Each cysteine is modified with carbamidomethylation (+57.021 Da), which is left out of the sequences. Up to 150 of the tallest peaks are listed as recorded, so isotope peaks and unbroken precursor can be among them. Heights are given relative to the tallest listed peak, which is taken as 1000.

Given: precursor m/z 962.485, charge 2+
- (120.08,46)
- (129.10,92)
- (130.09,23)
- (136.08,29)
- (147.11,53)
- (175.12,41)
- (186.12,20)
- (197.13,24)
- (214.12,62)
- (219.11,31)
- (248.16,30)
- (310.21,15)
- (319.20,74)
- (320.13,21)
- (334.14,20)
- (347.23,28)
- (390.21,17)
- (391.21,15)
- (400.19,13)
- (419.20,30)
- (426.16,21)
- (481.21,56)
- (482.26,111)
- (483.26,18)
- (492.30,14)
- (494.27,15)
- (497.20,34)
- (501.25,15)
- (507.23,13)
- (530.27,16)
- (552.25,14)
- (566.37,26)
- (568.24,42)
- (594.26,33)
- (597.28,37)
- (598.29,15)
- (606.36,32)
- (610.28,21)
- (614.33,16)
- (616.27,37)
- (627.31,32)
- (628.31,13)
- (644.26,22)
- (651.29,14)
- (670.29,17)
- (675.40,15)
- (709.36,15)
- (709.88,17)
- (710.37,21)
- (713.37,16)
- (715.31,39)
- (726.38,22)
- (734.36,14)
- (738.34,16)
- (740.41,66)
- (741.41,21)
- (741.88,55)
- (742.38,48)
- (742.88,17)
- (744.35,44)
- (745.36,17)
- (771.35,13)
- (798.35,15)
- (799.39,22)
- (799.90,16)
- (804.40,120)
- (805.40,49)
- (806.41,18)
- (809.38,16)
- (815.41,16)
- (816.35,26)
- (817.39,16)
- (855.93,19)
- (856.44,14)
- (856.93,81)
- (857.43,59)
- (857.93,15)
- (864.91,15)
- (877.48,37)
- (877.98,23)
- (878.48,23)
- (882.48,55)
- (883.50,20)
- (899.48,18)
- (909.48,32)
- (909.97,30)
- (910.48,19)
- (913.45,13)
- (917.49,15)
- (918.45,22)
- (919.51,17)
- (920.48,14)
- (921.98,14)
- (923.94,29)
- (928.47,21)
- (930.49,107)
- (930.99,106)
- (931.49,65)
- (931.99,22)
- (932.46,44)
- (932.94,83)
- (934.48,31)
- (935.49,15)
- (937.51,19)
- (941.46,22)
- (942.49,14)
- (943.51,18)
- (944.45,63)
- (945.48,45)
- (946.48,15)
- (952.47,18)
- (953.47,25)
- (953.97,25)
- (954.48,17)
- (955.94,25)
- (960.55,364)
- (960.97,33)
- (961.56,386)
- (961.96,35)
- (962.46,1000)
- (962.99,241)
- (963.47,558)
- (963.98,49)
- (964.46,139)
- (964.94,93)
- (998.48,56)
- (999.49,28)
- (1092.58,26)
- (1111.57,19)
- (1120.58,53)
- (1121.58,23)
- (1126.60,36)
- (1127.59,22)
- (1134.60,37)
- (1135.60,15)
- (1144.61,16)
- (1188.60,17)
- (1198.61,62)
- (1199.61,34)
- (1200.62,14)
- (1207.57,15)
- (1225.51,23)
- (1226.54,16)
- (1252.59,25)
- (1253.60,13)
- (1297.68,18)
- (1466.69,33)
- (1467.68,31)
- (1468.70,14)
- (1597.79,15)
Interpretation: VNIN[+0.9840]GGAVSLGHPIGM[+15.9949]SGAR - 98%
Mods: deamidation on N4 and oxidation on M16
Molecular formula: C80H134N26O27S
Calculated mass: 1922.9632 Da
Explained intensity: 23%
Bond coverage: 13 of 19
Taxon: Homo sapiens
Matched peaks:
175.12 y1
186.12 a2
214.12 b2
390.21 y4
530.27 y6-CH4SO
594.26 y6
610.28 b7-NH3
627.31 b7
628.31 b7 13C
709.36 b8-NH3
709.88 y16-CH4SO++
713.37 y15++
726.38 b8
740.41 y8-CH4SO
741.41 y8-CH4SO 13C
741.88 y16++
742.38 y16++ 13C
742.88 y16++ 13C2
799.39 y17++
804.40 y8
805.40 y8 13C
806.41 y8 13C2
855.93 y18++
856.44 y18++ 13C
909.48 b10-NH3
910.48 b10-NH3 13C
930.49 prec-CH4SO++
930.99 prec-CH4SO++ 13C
931.49 prec-CH4SO++ 13C2
931.99 prec-CH4SO++ 13C3
934.48 y10-CH4SO
935.49 y10-CH4SO 13C
941.46 y9
953.47 prec-H2O++
953.97 prec-H2O++ 13C
954.48 prec-H2O++ 13C2
998.48 y10
999.49 y10 13C
1092.58 a12
1111.57 y11
1120.58 b12
1121.58 b12 13C
1134.60 y12-CH4SO
1135.60 y12-CH4SO 13C
1198.61 y12
1199.61 y12 13C
1200.62 y12 13C2
1297.68 y13
1597.79 y17

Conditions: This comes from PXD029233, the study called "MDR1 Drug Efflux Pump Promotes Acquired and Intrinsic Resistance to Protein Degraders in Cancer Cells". The sample analysed here came from Homo sapiens. Recorded for this sample: strain: SUM159; material: cancer cells; resistance: MZ1-resistant; extract: total proteome. The sample was digested using trypsin. Fragmentation | HCD.